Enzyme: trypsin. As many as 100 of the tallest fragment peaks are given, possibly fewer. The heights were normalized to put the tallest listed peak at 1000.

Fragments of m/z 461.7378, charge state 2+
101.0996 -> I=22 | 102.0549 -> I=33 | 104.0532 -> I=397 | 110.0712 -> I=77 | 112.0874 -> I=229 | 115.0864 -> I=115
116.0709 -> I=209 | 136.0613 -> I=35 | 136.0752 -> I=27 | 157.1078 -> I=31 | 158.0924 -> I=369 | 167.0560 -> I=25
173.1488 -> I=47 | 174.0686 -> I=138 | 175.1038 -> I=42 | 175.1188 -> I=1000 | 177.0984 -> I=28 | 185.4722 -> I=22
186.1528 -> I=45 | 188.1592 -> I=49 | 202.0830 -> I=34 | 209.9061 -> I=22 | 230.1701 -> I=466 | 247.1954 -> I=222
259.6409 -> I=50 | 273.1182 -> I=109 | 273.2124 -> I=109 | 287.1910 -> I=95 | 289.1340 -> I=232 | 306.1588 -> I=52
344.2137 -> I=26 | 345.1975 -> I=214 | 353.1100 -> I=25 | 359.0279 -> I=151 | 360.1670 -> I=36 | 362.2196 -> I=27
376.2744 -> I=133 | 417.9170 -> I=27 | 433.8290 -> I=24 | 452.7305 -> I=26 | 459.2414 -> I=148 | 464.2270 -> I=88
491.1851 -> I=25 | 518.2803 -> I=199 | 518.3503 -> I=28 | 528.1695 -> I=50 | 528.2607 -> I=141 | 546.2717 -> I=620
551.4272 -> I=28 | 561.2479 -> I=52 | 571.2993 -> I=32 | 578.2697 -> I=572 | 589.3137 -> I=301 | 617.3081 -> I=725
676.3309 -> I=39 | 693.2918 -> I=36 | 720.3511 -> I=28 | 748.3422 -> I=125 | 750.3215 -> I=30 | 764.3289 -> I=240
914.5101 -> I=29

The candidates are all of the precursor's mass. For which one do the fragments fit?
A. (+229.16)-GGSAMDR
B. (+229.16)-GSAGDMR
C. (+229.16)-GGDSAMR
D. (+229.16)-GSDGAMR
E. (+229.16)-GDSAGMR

C, namely (+229.16)-GGDSAMR. Tally of matched b and y ions: 4 for A, 5 for B, 9 for C, 6 for D and 5 for E.

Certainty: 90%
Peak identities: 175.1188 is y1, 306.1588 is y2, 464.2270 is y4, 287.1910 is b1, 344.2137 is b2, 459.2414 is b3, 546.2717 is b4, 617.3081 is b5, 748.3422 is b6, 157.1078 is y1-H2O, 158.0924 is y1-NH3, 289.1340 is y2-NH3, 360.1670 is y3-NH3, 561.2479 is y5-H2O, 528.2607 is b4-H2O, 518.2803 is a4, 589.3137 is a5, 720.3511 is a6, 452.7305 is precursor-H2O^2, 104.0532 is imm M, 112.0874 is imm R-NH3, 230.1701 is intact tag